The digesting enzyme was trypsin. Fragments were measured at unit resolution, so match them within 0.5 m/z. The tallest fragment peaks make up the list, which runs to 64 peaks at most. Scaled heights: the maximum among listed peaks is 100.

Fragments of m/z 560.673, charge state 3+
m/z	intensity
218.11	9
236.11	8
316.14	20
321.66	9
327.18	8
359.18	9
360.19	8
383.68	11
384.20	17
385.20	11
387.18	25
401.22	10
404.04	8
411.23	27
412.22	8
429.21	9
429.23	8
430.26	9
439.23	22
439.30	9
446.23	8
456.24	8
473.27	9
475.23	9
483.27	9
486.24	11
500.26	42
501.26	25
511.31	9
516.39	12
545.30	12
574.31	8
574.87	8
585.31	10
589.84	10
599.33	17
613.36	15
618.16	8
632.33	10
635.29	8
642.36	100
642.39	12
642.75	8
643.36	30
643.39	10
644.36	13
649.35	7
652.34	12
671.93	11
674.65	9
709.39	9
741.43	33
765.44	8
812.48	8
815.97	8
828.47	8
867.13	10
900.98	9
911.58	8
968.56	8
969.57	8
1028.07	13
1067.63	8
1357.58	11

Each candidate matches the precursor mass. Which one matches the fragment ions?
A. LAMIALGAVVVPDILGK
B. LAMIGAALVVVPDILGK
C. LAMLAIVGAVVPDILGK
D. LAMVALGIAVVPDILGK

It's C: LAMLAIVGAVVPDILGK.

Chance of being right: 0.99
Assigned peaks: 642.36 y6, 500.26 b5, 741.43 y7, 411.23 b4-H2O, 316.14 b3, 613.36 b6, 545.30 y5, 401.22 a4, 585.31 a6, 321.66 y6^2, 429.21 b4, 430.26 y4, 1067.63 y11, 911.58 y9, 456.24 y9^2, 968.56 y10